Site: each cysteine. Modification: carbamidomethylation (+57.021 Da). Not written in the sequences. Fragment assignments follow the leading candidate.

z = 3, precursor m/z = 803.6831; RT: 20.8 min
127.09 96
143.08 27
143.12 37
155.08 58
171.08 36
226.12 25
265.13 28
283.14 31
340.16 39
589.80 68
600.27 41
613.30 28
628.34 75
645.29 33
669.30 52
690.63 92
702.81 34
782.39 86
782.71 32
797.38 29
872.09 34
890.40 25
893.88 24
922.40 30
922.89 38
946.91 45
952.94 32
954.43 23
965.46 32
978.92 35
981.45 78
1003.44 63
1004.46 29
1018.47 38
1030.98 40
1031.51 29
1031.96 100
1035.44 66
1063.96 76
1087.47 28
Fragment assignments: y21-CH4SO(2+) (1031.96); a2 (127.09); y21(2+) (1063.96); y6 (628.34); y20(2+) (1035.44); y20-CH4SO(2+) (1003.44); b2 (155.08); y19-CH4SO(2+) (946.91); b4 (340.16); y19(2+) (978.92); y13(2+) (702.81); y12(2+) (645.29); b3 (283.14); y18(2+) (922.40); y12-CH4SO(2+) (613.30); b3-H2O (265.13); b10 (890.40); y17(2+) (893.88)
Best candidate: GPQGP[Oxidation]P[Oxidation]GPP[Oxidation]GDDGM[Oxidation]RGEDGEIGPR (very weak)
Observed mass: 2408.027 Da

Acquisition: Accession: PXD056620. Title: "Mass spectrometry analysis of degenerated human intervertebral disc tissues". Organism of origin: Homo sapiens. Conditions of this sample: material: intervertebral disc; clinical group: degenerative disc disease. Enzyme used for proteolysis: trypsin. Instrument used: Q Exactive HF. Fragmentation used: HCD.